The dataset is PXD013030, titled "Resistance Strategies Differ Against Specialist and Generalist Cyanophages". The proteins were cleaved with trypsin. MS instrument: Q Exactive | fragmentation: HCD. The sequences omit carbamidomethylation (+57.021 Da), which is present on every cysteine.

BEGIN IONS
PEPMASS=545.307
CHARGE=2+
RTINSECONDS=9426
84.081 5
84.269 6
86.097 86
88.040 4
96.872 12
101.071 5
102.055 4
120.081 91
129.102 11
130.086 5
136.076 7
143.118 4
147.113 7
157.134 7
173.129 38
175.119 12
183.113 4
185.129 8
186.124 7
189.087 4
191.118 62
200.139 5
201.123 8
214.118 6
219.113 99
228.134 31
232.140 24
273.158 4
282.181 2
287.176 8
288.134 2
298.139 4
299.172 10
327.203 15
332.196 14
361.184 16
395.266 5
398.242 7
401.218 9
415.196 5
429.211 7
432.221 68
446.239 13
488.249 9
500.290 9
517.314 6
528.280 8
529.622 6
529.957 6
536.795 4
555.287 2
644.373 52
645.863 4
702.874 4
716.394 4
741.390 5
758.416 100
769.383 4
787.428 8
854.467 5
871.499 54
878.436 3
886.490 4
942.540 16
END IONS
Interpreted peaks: y1 (175.119), y2 (232.140), y3 (361.184), y4 (432.221), y5^2 (273.158), y6 (644.373), y7 (758.416), y8 (871.499), y9 (942.540), b2 (219.113), b3 (332.196), b4 (446.239), y4-NH3 (415.196), y7-NH3 (741.390), y8-NH3 (854.467), b4-NH3 (429.211), b5-NH3 (528.280), a2 (191.118), parent-NH3^2 (536.795), internal AL-CO (157.134), internal AL (185.129), internal NV-CO (186.124), internal LN-CO (200.139), internal NV (214.118), internal LN (228.134), internal ALN (299.172), internal LNV (327.203), internal ALNV (398.242), imm L/I (86.097), imm E (102.055), imm F (120.081)
Best match: FALNVLAEGR
Reliability: very high
Monoisotopic mass: 1088.5978 Da | Bond coverage: 9 of 9 | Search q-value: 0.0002 | Neutral mass: 1088.599 Da | Stretches of unproven order: none